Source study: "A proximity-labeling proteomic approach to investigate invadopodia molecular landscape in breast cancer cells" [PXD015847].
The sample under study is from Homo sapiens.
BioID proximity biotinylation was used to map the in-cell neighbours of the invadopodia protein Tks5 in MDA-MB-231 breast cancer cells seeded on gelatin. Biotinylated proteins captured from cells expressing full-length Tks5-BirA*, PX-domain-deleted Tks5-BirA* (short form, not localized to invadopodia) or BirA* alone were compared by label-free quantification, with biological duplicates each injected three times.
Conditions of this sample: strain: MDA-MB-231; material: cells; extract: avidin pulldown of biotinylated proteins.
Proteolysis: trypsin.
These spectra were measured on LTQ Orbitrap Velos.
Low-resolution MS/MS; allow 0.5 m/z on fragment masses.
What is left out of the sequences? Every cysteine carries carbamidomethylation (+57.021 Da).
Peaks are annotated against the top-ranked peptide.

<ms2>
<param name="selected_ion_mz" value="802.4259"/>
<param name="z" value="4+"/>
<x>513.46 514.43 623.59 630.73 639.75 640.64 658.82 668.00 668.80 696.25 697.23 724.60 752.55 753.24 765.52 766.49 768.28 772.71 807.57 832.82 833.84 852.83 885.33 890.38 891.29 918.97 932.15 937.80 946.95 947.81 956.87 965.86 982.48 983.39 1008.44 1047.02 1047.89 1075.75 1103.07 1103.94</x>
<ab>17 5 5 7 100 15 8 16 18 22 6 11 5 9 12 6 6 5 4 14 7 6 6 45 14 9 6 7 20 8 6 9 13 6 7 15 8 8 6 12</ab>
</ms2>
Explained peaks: nothing assigned
Likeliest peptide: unidentified
Observed mass: 3205.674 Da